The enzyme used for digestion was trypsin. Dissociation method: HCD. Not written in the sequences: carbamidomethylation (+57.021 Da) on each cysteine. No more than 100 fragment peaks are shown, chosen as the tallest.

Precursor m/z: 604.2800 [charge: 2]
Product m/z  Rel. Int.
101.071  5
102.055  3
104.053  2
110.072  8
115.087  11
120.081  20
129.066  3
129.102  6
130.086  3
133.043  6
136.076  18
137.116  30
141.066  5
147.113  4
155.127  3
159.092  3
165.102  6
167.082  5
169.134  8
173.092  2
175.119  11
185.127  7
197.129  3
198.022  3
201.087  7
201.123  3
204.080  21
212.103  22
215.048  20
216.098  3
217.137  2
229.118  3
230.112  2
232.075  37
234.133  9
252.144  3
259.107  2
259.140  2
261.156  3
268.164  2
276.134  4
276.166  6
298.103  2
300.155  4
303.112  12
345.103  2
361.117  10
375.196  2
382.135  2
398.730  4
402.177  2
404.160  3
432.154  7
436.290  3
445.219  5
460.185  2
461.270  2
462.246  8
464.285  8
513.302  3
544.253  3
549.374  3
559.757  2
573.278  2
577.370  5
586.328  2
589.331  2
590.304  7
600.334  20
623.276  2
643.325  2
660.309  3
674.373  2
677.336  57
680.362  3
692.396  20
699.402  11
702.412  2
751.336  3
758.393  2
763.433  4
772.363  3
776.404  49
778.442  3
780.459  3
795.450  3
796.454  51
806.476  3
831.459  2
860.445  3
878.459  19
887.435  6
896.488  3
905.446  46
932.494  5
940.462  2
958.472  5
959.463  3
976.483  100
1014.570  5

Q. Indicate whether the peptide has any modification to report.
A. None to report.

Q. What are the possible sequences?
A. ACAEVSQWTR (almost certain, 99%)

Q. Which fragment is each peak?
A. 101.071 -> imm Q, 102.055 -> imm E, 133.043 -> imm C(cam), 159.092 -> imm W, 173.092 -> int. AE-CO, 175.119 -> y1, 201.087 -> int. AE, 201.123 -> int. EV-CO, 204.080 -> a2, 216.098 -> int. SQ, 229.118 -> int. EV, 232.075 -> b2, 259.140 -> y2-NH3, 276.166 -> y2, 300.155 -> int. AEV, 303.112 -> b3, 361.117 -> int. CAE, 402.177 -> int. SQW, 404.160 -> a4, 432.154 -> b4, 445.219 -> y3-NH3, 460.185 -> int. CAEV, 462.246 -> y3, 559.757 -> y9-H2O^2, 573.278 -> y4-NH3, 590.304 -> y4, 660.309 -> y5-NH3, 677.336 -> y5, 758.393 -> y6-H2O, 776.404 -> y6, 887.435 -> y7-H2O, 905.446 -> y7, 958.472 -> y8-H2O, 959.463 -> y8-NH3, 976.483 -> y8

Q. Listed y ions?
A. y1, y2, y3, y4, y5, y6, y7 and y8.

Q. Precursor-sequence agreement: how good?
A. Against the calculated m/z of 604.2799, the error is +0.2 ppm.